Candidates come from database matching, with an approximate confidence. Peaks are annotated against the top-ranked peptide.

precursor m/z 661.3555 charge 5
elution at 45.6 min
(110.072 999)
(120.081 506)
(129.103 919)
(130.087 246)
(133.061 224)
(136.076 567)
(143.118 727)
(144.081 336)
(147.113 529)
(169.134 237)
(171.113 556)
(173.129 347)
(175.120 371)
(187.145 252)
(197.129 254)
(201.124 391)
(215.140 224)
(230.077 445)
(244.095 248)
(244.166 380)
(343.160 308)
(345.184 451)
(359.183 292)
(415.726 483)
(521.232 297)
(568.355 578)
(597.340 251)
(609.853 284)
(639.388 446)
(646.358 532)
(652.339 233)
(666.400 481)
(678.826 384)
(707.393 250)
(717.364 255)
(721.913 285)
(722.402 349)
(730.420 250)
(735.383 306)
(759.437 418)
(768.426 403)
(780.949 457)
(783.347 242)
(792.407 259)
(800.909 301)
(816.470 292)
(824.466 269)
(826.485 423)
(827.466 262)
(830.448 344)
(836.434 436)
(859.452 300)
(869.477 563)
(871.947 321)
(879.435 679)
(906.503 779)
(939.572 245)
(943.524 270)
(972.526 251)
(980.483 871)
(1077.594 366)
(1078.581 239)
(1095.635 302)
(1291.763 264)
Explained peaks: 147.113 y1, 826.485 y8, 939.572 y9, 609.853 y12(2+), 666.400 y13(2+), 730.420 y14(2+), 780.949 y15(2+), 816.470 y16(2+), 597.340 y18(3+), 201.124 b2, 859.452 b8, 972.526 b9, 800.909 b16(2+), 836.434 b17(2+), 871.947 b18(2+), 129.103 y1-H2O, 130.087 y1-NH3, 721.913 y14-NH3(2+), 943.524 y20-H2O(2+), 792.407 b16-NH3(2+), 173.129 a2, 230.077 DGG internal, 110.072 imm H
Best match: ISVDHVAHLKPSDGGSAATQLAAHLTGIHSAIK
Probability: 0.90
Precursor error: -3.6 ppm | Bonds covered: 13 of 32 | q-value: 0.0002

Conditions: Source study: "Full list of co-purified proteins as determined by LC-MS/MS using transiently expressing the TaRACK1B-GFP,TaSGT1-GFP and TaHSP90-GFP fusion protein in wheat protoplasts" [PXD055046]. Species of origin: Triticum aestivum. Recorded for this sample: material: protoplasts; genotype: transient expression of TaSGT1-GFP; treatment: bait TaSGT1-GFP; time: 16 h after transfection; extract: immunoprecipitation eluate. Proteins were proteolysed with trypsin. Tandem mass spectra were obtained by HCD.